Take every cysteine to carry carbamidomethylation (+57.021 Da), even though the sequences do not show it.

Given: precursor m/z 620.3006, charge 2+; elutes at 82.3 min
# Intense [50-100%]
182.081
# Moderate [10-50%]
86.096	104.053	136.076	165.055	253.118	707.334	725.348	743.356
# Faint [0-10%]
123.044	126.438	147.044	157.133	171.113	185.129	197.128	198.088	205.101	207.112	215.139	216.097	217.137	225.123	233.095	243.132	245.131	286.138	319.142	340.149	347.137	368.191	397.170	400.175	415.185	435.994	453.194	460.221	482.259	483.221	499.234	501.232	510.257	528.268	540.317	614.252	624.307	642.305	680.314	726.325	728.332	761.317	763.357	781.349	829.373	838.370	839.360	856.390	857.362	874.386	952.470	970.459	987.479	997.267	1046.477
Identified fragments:
182.081: y1 +Y
253.118: y2 +A
243.132: b2 +EL
415.185: b4 +DG
528.268: b5 +L
642.305: b6 +N
743.356: b7 +T
874.386: b8 +M
987.479: b9 +I
225.123: b2-H2O
340.149: b3-H2O
397.170: b4-H2O
510.257: b5-H2O
624.307: b6-H2O
725.348: b7-H2O
726.325: b7-NH3
856.390: b8-H2O
857.362: b8-NH3
970.459: b9-NH3
215.139: a2
157.133: int. IA-CO
171.113: int. GL
185.129: int. IA
198.088: int. NT-H2O
205.101: int. TM-CO
216.097: int. NT
217.137: int. MI-CO
233.095: int. TM
245.131: int. MI
286.138: int. LDG
347.137: int. NTM
460.221: int. LNTM
86.096: immonium L/I
104.053: immonium M
136.076: immonium Y
Interpretation: ELDGLNTMIAY
Estimated probability: 0.99
Modifications: none
Molecular formula: C54H86N12O19S
Calculated monoisotopic mass: 1238.5853 Da
Error: +1.1 ppm
Explained intensity: 80%
Cleavages seen: 8 of 10
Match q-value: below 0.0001
Protein: Catalase (SMACR_04557, A0A8S8ZIV8)
Protein positions: 755-765
Organism: Sordaria macrospora

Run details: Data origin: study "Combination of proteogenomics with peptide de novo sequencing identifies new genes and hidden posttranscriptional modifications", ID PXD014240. The sample comes from Sordaria macrospora. Experimental condition: strain: R19027 (wild type); genotype: wild type; genome: PRJNA391581; material: mycelium; time: 7 days; medium: BMM liquid medium; method: trypsin digestion, pH 8. The digest was prepared with trypsin.